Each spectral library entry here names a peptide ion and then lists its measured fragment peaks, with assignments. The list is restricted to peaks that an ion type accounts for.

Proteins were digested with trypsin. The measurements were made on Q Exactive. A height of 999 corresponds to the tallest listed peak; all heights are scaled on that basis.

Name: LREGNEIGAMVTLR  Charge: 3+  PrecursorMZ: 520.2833
72.081 253 V immonium
74.061 36 T immonium
84.045 64 E-H2O immonium
86.097 999 L/I immonium
102.055 97 E immonium
104.053 148 M immonium
175.119 152 y1
260.106 33 internal-GAM
389.251 90 y3
488.318 170 y4
553.274 40 b5-NH3
570.299 172 b5
619.359 199 y5
671.347 380 a6
690.397 76 y6
699.342 563 b6
747.418 694 y7
869.448 32 b8
Certainty: 0.99

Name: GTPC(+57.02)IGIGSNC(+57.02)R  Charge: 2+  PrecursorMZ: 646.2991
133.043 25 C(cam) immonium
159.077 18 b2
175.119 57 y1
230.096 142 internal-PC(+57.02)-CO
238.119 18 b3-H2O
246.128 49 internal-C(+57.02)I-CO
258.091 332 internal-PC(+57.02)
274.122 18 internal-C(+57.02)I
318.124 15 y2-NH3
331.144 20 internal-C(+57.02)IG
371.175 70 internal-PC(+57.02)I
428.196 67 internal-PC(+57.02)IG
536.226 39 y4
576.221 26 y5-NH3
593.247 412 y5
706.331 138 y6
746.329 47 y7-NH3
763.352 999 y7
876.437 523 y8
1036.467 294 y9
1133.522 341 y10
Certainty: 0.99

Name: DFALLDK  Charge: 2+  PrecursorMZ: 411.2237
84.081 64 K-NH3 immonium
86.097 199 L/I immonium
88.040 43 a1
120.081 290 F immonium
129.102 87 y1-H2O
130.087 63 y1-NH3
147.113 167 y1
157.134 78 internal-AL-CO
185.128 155 internal-AL
199.181 30 internal-LL-CO
227.175 18 internal-LL
229.118 20 internal-LD
235.108 999 a2
244.129 39 y2-H2O
245.092 32 b2-H2O
245.113 20 y2-NH3
262.140 338 y2
263.103 164 b2
298.213 20 internal-ALL
334.140 42 b3
342.203 10 internal-LLD
357.214 11 y3-H2O
375.224 214 y3
413.239 23 internal-ALLD
488.308 178 y4
559.345 418 y5
Certainty: 0.99

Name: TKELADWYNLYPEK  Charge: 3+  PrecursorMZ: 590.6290
129.103 338 y1-H2O
130.087 96 y1-NH3
136.076 827 Y immonium
147.113 139 y1
157.134 49 internal-LA-CO
159.092 419 W immonium
185.129 46 internal-LA
199.108 74 internal-PE-CO
200.140 82 internal-NL-CO
227.103 139 internal-PE
228.135 65 internal-NL
230.150 77 b2
258.146 97 y2-H2O
278.114 69 internal-YN
355.199 76 y3-H2O
359.193 61 b3
373.151 69 internal-ADW
373.208 999 y3
391.199 68 internal-YNL
472.277 58 b4
518.261 43 y4-H2O
536.272 372 y4
640.332 49 b6-H2O
649.355 98 y5
658.342 141 b6
763.399 316 y6
826.412 49 b7-H2O
844.418 114 b7
909.438 54 y7-NH3
926.463 75 y7
Certainty: 0.99